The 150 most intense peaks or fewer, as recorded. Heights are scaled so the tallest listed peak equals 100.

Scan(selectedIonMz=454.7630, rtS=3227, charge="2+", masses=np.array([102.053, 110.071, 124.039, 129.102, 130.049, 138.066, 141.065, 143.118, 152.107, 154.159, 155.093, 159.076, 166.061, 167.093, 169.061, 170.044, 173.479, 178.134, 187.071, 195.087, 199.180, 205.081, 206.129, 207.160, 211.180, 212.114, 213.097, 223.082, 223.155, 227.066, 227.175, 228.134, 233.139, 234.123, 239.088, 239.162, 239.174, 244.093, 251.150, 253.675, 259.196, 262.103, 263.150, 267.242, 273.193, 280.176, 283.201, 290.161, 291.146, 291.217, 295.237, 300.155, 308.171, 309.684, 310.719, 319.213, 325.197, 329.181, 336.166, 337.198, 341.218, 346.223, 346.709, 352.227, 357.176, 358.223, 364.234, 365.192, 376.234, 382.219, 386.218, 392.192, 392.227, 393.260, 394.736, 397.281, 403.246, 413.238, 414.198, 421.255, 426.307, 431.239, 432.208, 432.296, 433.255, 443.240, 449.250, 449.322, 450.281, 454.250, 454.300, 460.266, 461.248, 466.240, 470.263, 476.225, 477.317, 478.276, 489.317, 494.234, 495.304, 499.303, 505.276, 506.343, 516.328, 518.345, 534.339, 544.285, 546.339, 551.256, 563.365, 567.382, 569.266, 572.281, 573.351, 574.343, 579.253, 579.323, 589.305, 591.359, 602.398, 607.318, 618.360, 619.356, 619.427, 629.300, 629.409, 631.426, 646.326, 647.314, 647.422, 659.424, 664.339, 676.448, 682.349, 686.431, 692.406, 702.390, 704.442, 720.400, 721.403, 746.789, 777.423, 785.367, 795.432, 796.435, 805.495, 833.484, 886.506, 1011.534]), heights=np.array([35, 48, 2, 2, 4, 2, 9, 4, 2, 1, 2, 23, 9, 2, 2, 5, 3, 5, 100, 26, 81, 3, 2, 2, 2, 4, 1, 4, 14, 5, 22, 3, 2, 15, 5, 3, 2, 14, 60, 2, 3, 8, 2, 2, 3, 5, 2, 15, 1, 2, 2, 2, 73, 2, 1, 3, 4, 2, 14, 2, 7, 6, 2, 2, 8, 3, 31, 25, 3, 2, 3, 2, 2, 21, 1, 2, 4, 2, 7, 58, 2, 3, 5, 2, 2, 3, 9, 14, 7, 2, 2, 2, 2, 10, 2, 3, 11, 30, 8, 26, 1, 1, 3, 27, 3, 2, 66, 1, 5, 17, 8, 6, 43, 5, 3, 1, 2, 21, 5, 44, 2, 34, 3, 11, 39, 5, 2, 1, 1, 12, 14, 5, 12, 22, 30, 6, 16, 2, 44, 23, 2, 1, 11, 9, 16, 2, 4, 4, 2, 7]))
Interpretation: LLLHGLGEG 99%
Modifications: none
Molecular formula: C41H69N11O12
Calculated mass: 907.5127 Da
Explained intensity: 54%
Bond coverage: 8 of 8
Protein match: Protein APCDD1 (APCDD1, Q8J025)
Protein's organism: Homo sapiens
Neutral mass: 907.511 Da
Residues whose order the peaks leave open: none
Fragment assignments: y2 (205.081); y3 (262.103); y5 (432.208); y6 (569.266); y7 (682.349); y8 (795.432); b2 (227.175); b4 (477.317); b4(2+) (239.162); b5 (534.339); b6 (647.422); b7 (704.442); b8 (833.484); y2-H2O (187.071); y3-H2O (244.093); y4-H2O (357.176); y5-H2O (414.198); y6-H2O (551.256); y7-H2O (664.339); y8-H2O (777.423); b5-H2O (516.328); b6-H2O (629.409); b7-H2O (686.431); a2 (199.180); a4 (449.322); a5 (506.343); a6 (619.427); a7 (676.448); a8 (805.495); int GLG (228.134); int LGE (300.155); int LHG (308.171); int LLH (364.234); int HGLG (365.192); int LLHG (421.255); H immonium (110.071); y8 M+1 (796.435)

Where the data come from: The material is from Homo sapiens. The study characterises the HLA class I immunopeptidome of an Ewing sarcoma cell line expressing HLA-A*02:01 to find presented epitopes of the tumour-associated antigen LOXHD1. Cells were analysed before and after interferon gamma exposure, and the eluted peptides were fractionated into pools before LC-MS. Experimental condition: run type: fraction series; strain: SK-N-MC expressing HLA-A*02:01; material: cells; health: Ewing sarcoma; treatment: untreated; extract: HLA class I peptides (bb7.2 immunoprecipitation); fraction: 10. Digestion enzyme: none used. Measured on Orbitrap Fusion.